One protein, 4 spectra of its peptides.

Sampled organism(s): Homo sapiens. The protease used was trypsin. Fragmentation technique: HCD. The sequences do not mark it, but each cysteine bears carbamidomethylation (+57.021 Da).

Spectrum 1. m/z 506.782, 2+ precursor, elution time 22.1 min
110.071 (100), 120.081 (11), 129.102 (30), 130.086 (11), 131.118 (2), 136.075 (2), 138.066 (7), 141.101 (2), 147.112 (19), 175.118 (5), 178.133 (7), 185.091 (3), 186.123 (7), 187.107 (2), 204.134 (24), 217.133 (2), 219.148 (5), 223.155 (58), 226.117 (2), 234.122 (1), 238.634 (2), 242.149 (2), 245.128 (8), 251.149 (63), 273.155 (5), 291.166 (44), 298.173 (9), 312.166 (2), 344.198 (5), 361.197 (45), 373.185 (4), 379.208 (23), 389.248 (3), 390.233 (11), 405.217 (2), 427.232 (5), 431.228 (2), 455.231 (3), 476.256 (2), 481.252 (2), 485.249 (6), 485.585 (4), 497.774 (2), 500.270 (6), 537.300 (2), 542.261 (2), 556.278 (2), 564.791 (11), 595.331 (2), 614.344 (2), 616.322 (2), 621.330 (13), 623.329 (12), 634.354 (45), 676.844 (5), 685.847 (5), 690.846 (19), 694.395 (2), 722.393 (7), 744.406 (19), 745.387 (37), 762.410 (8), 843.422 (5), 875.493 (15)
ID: HLQPFVSGK
Chance of being right: 0.99
Matched peaks:
110.071: immonium H
120.081: immonium F
129.102: y1-H2O
130.086: y1-NH3
147.112: y1
186.123: y2-H2O
187.107: y2-NH3
204.134: y2
217.133: int PF-CO
223.155: a2
226.117: int QP
238.634: b4²⁺
242.149: int LQ
245.128: int PF
251.149: b2
273.155: y3-H2O
291.166: y3
312.166: b5²⁺
344.198: int PFV
361.197: b3-H2O
373.185: int QPF
379.208: b3
390.233: y4
405.217: b7²⁺
431.228: int PFVS
476.256: b4
497.774: prec-H2O²⁺
537.300: y5
595.331: a5
623.329: b5
634.354: y6
722.393: b6
744.406: y7-H2O
745.387: y7-NH3
762.410: y7
875.493: y8

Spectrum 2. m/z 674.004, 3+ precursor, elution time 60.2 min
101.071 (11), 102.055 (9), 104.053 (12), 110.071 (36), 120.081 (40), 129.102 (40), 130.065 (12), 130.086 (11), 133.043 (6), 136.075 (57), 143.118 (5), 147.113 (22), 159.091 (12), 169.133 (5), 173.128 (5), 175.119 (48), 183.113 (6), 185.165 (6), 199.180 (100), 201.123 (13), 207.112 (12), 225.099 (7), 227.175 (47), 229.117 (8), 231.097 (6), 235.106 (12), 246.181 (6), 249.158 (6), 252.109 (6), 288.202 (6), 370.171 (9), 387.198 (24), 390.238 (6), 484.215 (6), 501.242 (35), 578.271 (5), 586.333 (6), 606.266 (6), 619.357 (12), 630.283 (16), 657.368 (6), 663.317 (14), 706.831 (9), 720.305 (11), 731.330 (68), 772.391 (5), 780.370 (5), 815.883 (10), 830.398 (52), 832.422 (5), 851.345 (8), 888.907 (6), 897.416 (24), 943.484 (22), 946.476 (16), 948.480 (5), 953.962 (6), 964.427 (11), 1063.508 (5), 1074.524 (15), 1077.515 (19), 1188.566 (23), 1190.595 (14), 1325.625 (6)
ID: ILYAFSHNMLVTENPDR
Chance of being right: 0.99
Matched peaks:
102.055: immonium E
104.053: immonium M
110.071: immonium H
120.081: immonium F
136.075: immonium Y
173.128: int VT-CO
175.119: y1
183.113: int VT-H2O
199.180: a2
201.123: int VT
207.112: int YA-CO
225.099: int SH
227.175: b2
231.097: int TE
235.106: int YA
252.109: int HN
370.171: y3-NH3
387.198: y3
390.238: b3
484.215: y4-NH3
501.242: y4
630.283: y5
663.317: y11²⁺
706.831: y12²⁺
731.330: y6
780.370: y13²⁺
815.883: y14²⁺
830.398: y7
888.907: y15-NH3²⁺
897.416: y15²⁺
943.484: y8
946.476: b8
953.962: y16²⁺
1074.524: y9
1077.515: b9
1188.566: y10
1190.595: b10
1325.625: y11

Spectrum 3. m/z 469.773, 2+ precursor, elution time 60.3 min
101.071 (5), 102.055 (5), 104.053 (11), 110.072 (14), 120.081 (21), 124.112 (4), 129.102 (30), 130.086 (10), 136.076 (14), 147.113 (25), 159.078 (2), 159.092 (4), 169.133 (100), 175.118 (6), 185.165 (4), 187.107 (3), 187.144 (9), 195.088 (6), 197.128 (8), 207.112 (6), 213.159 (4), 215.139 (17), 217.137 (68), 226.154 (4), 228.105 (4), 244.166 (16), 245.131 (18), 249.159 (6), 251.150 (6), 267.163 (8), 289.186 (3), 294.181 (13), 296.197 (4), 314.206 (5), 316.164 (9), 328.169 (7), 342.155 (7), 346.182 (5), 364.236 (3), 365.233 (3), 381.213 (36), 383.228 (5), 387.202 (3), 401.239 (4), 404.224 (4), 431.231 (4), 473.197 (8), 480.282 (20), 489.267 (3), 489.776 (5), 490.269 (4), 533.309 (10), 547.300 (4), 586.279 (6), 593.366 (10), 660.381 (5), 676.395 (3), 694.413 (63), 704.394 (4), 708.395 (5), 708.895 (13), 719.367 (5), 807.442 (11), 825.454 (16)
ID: LMTLVSFK
Chance of being right: 0.99
Matched peaks:
104.053: immonium M
120.081: immonium F
129.102: y1-H2O
130.086: y1-NH3
147.113: y1
185.165: int LV-CO
187.107: int VS
187.144: int TL-CO
197.128: int TL-H2O
213.159: int LV
215.139: int TL
217.137: a2
245.131: b2
294.181: y2
296.197: int TLV-H2O
314.206: int TLV
328.169: b3-H2O
346.182: b3
381.213: y3
401.239: int TLVS
404.224: y7-H2O²⁺
480.282: y4
593.366: y5
694.413: y6
807.442: y7-H2O
825.454: y7

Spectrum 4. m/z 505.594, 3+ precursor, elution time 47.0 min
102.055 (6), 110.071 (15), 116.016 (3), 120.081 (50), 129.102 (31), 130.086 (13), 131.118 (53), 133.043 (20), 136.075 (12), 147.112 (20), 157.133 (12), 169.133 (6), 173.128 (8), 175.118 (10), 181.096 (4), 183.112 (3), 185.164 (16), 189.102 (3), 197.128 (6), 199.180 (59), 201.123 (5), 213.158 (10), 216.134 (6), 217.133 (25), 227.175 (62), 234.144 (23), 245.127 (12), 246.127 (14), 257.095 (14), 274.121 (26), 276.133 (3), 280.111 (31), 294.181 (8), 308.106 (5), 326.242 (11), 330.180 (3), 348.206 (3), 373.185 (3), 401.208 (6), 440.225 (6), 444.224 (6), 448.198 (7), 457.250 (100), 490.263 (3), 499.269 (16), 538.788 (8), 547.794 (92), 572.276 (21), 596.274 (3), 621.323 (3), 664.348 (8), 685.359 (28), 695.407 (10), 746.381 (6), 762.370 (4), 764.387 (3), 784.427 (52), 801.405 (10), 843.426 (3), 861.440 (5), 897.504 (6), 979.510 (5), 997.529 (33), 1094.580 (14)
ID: LCFPPVHTETVSK
Chance of being right: 0.99
Matched peaks:
102.055: immonium E
110.071: immonium H
120.081: immonium F
129.102: y1-H2O
130.086: y1-NH3
133.043: immonium C(cam)
147.112: y1
216.134: y2-H2O
234.144: y2
246.127: a2
274.121: b2
294.181: int PPV
401.208: y7²⁺
490.263: y9-H2O²⁺
499.269: y9²⁺
538.788: y10-H2O²⁺
547.794: y10²⁺
621.323: y11²⁺
664.348: y6
801.405: y7
979.510: y9-H2O
997.529: y9
1094.580: y10

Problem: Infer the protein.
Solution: Fibrous sheath-interacting protein 2 (FSIP2, Q5CZC0).